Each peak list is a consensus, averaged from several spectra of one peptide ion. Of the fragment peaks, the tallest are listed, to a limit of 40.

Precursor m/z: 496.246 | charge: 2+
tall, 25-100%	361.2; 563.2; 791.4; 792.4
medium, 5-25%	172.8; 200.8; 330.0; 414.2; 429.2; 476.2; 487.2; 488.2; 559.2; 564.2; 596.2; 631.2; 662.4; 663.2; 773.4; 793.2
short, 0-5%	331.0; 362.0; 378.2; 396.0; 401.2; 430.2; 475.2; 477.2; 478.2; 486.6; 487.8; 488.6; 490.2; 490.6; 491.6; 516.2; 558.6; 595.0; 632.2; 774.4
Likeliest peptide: TVEVSDWR (confident)
Monoisotopic mass: 990.4771 Da | Backbone bonds with an ion: 5 of 7 | Order taken from the database: T1-V2, W7-R8
Assigned peaks: 200.8 [b(2)], 330.0 [b(3)], 361.2 [y(2)], 401.2 [a(4)], 429.2 [b(4)], 430.2 [b(4) isotope], 476.2 [y(3)], 477.2 [y(3) isotope], 487.2 [precursor-H2O²⁺], 516.2 [b(5)], 563.2 [y(4)], 564.2 [y(4) isotope], 631.2 [b(6)], 632.2 [b(6) isotope], 662.4 [y(5)], 773.4 [y(6)-H2O], 791.4 [y(6)], 792.4 [y(6) isotope]

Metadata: The analysed material came from Danio rerio. How were the ions fragmented? By CID. MS2 resolution: low (0.5 m/z tolerance).